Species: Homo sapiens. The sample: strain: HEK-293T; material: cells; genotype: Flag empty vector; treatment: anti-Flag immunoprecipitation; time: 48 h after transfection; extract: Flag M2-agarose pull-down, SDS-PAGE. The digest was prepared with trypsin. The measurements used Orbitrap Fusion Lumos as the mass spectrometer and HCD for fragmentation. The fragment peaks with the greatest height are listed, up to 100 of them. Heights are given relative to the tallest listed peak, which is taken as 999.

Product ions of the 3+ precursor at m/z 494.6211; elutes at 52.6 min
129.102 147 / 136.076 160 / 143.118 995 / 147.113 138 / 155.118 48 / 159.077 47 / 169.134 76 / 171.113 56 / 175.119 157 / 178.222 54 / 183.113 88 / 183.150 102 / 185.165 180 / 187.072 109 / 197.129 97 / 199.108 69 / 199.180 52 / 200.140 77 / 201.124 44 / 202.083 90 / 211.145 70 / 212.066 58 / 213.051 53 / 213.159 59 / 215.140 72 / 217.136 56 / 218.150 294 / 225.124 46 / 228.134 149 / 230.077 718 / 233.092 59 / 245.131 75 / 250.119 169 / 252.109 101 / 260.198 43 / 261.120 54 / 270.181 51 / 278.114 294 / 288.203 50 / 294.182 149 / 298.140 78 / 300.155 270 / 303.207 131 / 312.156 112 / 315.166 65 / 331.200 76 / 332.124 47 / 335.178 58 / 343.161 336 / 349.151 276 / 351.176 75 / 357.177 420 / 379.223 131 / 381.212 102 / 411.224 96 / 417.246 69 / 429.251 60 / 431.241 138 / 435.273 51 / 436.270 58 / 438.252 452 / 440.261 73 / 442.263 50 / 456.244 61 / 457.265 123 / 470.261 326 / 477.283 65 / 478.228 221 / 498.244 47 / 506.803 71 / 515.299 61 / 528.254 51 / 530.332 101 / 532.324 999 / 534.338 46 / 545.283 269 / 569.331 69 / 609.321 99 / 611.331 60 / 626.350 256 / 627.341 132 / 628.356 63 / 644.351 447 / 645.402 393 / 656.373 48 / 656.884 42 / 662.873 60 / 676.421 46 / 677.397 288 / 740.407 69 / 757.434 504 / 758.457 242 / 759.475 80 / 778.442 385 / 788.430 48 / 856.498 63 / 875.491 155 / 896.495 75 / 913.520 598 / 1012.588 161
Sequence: [Carbamidomethyl]-IGELVGVLVNHFK, 85%; else another sequence or form, 15%
Mods: carbamidomethylation on the N-terminus
Chemical formula: C69H112N18O18
Calculated monoisotopic mass: 1480.8402 Da
Explained intensity: 39%
Bonds covered: 12 of 12
Protein match: Unconventional myosin-Id (MYO1D, O94832)
Location: 942-954
Protein's organism: Homo sapiens
Observed mass: 1480.841 Da
Annotated peaks:
- 129.102: y(1)-H2O+
- 143.118: a(1)+
- 147.113: y(1)+
- 171.113: b(1)+
- 200.140: a(2)+
- 228.134: b(2)+
- 270.181: int(LVG)
- 294.182: y(2)+
- 300.155: int(GEL)
- 351.176: int(VNH)
- 357.177: b(3)+
- 379.223: y(6)++
- 431.241: y(3)+
- 442.263: a(4)+
- 457.265: y(8)++
- 470.261: b(4)+
- 498.244: int(VNHF)
- 506.803: y(9)++
- 528.254: y(4)-NH3+
- 545.283: y(4)+
- 569.331: b(5)+
- 626.350: b(6)+
- 644.351: y(5)+
- 656.373: y(12)++
- 740.407: y(6)-NH3+
- 757.434: y(6)+
- 856.498: y(7)+
- 896.495: y(8)-NH3+
- 913.520: y(8)+
- 1012.588: y(9)+